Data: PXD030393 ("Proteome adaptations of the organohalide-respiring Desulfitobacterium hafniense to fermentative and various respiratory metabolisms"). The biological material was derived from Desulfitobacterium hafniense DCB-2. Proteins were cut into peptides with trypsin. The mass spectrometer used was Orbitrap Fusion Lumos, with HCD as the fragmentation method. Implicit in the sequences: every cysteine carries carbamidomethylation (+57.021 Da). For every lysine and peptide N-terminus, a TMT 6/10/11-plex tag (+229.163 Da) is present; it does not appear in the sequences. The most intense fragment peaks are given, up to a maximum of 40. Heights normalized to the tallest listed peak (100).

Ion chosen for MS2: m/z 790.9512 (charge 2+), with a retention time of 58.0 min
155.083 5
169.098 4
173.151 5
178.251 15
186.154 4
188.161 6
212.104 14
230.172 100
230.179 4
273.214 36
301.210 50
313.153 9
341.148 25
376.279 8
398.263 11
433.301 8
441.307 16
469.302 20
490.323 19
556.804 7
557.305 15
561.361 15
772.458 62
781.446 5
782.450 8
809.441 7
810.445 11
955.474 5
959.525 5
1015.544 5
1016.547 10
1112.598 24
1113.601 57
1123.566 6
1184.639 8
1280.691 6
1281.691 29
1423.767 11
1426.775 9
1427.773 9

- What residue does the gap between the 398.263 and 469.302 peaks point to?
  The gap equals 71.039 and corresponds to alanine (A), which has a residue mass of 71.037.

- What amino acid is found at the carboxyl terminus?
  Lysine [K].

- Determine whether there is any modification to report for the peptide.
  No, none to report.

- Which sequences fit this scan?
  APAPGGEPNAGGK (almost certain, 99%)

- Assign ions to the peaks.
  m/z 155.083: PG internal
m/z 169.098: PA internal
m/z 212.104: PN internal
m/z 230.172: tag ion
m/z 273.214: a1
m/z 301.210: b1
m/z 341.148: EPN internal
m/z 376.279: y1
m/z 398.263: b2
m/z 433.301: y2
m/z 441.307: a3
m/z 469.302: b3
m/z 490.323: y3
m/z 556.804: y10^2+
m/z 561.361: y4
m/z 772.458: y6
m/z 781.446: a7
m/z 809.441: b7
m/z 1015.544: y9
m/z 1112.598: y10
m/z 1280.691: y12